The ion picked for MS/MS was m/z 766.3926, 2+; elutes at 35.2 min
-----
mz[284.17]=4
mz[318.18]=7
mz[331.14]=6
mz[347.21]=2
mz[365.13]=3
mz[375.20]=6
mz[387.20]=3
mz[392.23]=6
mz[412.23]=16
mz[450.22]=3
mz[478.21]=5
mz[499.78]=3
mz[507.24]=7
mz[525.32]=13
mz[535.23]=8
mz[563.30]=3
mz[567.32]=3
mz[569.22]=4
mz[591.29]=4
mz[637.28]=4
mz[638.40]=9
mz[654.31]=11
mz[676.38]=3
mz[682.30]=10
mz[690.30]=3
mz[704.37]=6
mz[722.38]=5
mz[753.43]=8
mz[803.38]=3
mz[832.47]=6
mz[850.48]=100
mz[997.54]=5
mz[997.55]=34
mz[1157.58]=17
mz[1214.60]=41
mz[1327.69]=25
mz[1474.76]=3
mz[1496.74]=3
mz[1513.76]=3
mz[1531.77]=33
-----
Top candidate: GFLGC[+57.0215]FPDIIGAHK
Assignment confidence: near certain
Mods: carbamidomethylation on C5 | Chemical formula: C71H106N18O18S | Monoisotopic mass: 1530.7653 Da | Share of listed intensity explained: 80% | Bonds covered: 11 of 13 | Organism: Mus musculus | Measured neutral mass: 1530.771 Da | Residues whose order the peaks leave open: G11-A12, H13-K14
Labelled peaks:
-----
mz[284.17]=4 <y2>
mz[318.18]=7 <b3>
mz[331.14]=6 <internal LGC[+57.0215]>
mz[347.21]=2 <a4>
mz[365.13]=3 <internal GC[+57.0215]F>
mz[375.20]=6 <b4>
mz[387.20]=3 <n/a>
mz[392.23]=6 <n/a>
mz[412.23]=16 <y4>
mz[450.22]=3 <n/a>
mz[478.21]=5 <internal FLGC[+57.0215]>
mz[499.78]=3 <n/a>
mz[507.24]=7 <a5>
mz[525.32]=13 <y5>
mz[535.23]=8 <b5>
mz[563.30]=3 <n/a>
mz[567.32]=3 <internal PDIIGA>
mz[569.22]=4 <n/a>
mz[591.29]=4 <n/a>
mz[637.28]=4 <n/a>
mz[638.40]=9 <y6>
mz[654.31]=11 <a6>
mz[676.38]=3 <n/a>
mz[682.30]=10 <b6>
mz[690.30]=3 <n/a>
mz[704.37]=6 <n/a>
mz[722.38]=5 <n/a>
mz[753.43]=8 <y7>
mz[803.38]=3 <n/a>
mz[832.47]=6 <y8-H2O>
mz[850.48]=100 <y8>
mz[997.54]=5 <y9>
mz[997.55]=34 <n/a>
mz[1157.58]=17 <y10>
mz[1214.60]=41 <y11>
mz[1327.69]=25 <y12>
mz[1474.76]=3 <y13>
mz[1496.74]=3 <n/a>
mz[1513.76]=3 <n/a>
mz[1531.77]=33 <precursor>
-----

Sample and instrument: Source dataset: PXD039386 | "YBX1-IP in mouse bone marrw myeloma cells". Sample from Mus musculus. Conditions of this sample: material: bone marrow myeloma cells; treatment: immunoprecipitation with anti-YBX1 antibody; extract: YBX1 immunoprecipitate, in-gel trypsin digest. Proteins were subjected to digestion with trypsin. Setup: Q Exactive HF, CID.